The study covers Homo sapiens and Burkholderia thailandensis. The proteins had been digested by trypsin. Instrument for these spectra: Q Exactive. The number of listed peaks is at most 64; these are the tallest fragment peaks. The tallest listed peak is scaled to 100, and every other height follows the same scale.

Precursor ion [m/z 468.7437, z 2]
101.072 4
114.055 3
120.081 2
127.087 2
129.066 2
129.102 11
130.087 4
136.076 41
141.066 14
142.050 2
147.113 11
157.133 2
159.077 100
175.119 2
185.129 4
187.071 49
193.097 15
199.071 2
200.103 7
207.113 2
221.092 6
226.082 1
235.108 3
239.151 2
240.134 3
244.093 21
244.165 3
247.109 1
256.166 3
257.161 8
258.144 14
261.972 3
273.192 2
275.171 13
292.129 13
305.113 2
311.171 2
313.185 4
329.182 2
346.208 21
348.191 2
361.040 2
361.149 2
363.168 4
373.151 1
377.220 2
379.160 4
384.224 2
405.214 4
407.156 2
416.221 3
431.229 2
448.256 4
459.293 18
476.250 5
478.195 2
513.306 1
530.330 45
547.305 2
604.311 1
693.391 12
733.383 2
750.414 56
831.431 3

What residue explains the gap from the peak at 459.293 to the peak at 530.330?
Gap 71.037: alanine (A), residue mass 71.037.

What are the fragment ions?
147.113 y1 +K
275.171 y2 +Q
346.208 y3 +A
459.293 y4 +L
530.330 y5 +A
693.391 y6 +Y
750.414 y7 +G
187.071 b2 +DA
244.093 b3 +G
407.156 b4 +Y
478.195 b5 +A
129.102 y1-H2O
130.087 y1-NH3
257.161 y2-H2O
258.144 y2-NH3
329.182 y3-NH3
513.306 y5-NH3
733.383 y7-NH3
226.082 b3-H2O
159.077 a2
379.160 a4
129.066 AG internal
157.133 AL-CO internal
185.129 AL internal
193.097 GY-CO internal
200.103 AQ internal
207.113 YA-CO internal
221.092 GY internal
235.108 YA internal
256.166 ALA internal
292.129 AGY internal
313.185 LAQ internal
348.191 YAL internal
363.168 AGYA internal
384.224 ALAQ internal
405.214 GYAL internal
101.072 immonium Q
136.076 immonium Y

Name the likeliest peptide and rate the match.
DAGYALAQK [99%]